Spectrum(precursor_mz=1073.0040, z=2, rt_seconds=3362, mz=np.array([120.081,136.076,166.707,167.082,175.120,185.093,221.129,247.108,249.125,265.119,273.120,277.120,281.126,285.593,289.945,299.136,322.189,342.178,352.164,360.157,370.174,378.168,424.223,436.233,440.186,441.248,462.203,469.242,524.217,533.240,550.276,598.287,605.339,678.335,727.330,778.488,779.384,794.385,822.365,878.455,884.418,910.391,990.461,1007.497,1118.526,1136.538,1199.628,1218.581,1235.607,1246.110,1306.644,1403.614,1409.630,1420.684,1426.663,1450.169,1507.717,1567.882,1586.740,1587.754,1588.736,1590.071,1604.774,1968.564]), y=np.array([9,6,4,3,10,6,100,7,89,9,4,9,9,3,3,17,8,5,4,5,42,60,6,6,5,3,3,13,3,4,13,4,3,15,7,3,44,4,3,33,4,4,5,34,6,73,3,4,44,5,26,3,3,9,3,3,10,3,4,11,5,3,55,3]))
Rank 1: TFEYPSNAVEEVTQNNFR 99%
Mods: none | Chemical formula: C94H137N25O33 | Theoretical neutral mass: 2143.9811 Da | Explained intensity: 89% | Bond coverage: 16 of 17 | Species: Homo sapiens | Order not shown by the fragments: T1-F2
Matched peaks:
m/z 175.12: y(1)
m/z 322.19: y(2)
m/z 436.23: y(3)
m/z 550.28: y(4)
m/z 678.34: y(5)
m/z 779.38: y(6)
m/z 878.46: y(7)
m/z 1007.50: y(8)
m/z 1136.54: y(9)
m/z 1235.61: y(10)
m/z 1306.64: y(11)
m/z 1420.68: y(12)
m/z 1507.72: y(13)
m/z 1604.77: y(14)
m/z 884.42: y(15)++
m/z 249.13: b(2)
m/z 378.17: b(3)
m/z 910.39: b(8)
m/z 990.46: y(8)-NH3
m/z 1118.53: y(9)-H2O
m/z 1218.58: y(10)-NH3
m/z 1587.75: y(14)-NH3
m/z 794.39: y(14)-NH3++
m/z 360.16: b(3)-H2O
m/z 221.13: a(2)
m/z 167.08: int PS-H2O
m/z 185.09: int PS
m/z 273.12: int SNA
m/z 277.12: int FE
m/z 281.13: int PSN-H2O
m/z 299.14: int PSN
m/z 370.17: int PSNA
m/z 440.19: int FEY
m/z 462.20: int YPSN
m/z 469.24: int PSNAV
m/z 598.29: int PSNAVE
m/z 120.08: immonium F
m/z 136.08: immonium Y

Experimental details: Sample organism: Homo sapiens. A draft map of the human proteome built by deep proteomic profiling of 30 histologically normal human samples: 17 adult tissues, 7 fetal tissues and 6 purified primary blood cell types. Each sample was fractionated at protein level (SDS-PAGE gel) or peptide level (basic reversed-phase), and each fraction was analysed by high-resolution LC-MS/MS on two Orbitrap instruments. The sample: clinical group: histologically normal; time: adult; material: liver; extract: basic reversed-phase peptide fractionation; method: basic reversed-phase fractionation, LTQ Orbitrap Velos; fraction: 05. Fragmentation used: HCD.